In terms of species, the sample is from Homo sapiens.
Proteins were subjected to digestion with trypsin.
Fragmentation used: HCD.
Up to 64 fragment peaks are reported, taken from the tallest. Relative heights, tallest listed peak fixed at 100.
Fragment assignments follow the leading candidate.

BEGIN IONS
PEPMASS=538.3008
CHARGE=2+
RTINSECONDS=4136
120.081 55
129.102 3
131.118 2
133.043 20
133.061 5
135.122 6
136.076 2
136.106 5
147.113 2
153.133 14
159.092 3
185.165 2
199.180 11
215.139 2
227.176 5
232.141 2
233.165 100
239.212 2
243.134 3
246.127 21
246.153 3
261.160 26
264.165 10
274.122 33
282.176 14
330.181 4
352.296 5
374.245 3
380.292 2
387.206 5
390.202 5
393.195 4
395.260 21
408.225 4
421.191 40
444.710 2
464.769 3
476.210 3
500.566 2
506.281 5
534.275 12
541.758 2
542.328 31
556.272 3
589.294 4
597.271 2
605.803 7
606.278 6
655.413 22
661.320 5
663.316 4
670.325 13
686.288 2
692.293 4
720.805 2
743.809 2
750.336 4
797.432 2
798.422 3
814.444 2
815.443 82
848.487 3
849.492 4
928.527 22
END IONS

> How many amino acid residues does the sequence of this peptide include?
Length: 8 residues.

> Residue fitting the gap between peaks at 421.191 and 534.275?
The residue mass of leucine or isoleucine (L/I) is 113.084, which matches the gap of 113.084.

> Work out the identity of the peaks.
y1	153.133
y2	282.176
y3	395.260
y4	542.328
y5	655.413
y6	815.443
y6²⁺	408.225
y7	928.527
y7²⁺	464.769
b2	261.160
b3	421.191
b4	534.275
y1-H2O	135.122
y1-NH3	136.106
y2-H2O	264.165
y6-H2O	797.432
y6-NH3	798.422
a2	233.165
a3	393.195
a4	506.281
int LE-CO	215.139
int LE	243.134
int LC[Carbamidomethyl]-CO	246.127
int LC[Carbamidomethyl]	274.122
int IFL	374.245
int LC[Carbamidomethyl]I	387.206
int FLE	390.202
immonium F	120.081
immonium C(cam)	133.043

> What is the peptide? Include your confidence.
FLC[Carbamidomethyl]IFLEK[Label:13C(6)] [0.99]

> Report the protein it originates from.
DNA-dependent protein kinase catalytic subunit (PRKDC, P78527), residues 88 to 95.

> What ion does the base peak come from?
The ion a2 gives the peak at m/z 233.165; it corresponds to the first 2 residues (FL), charge 1+, minus CO.

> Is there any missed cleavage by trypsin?
Count: 0.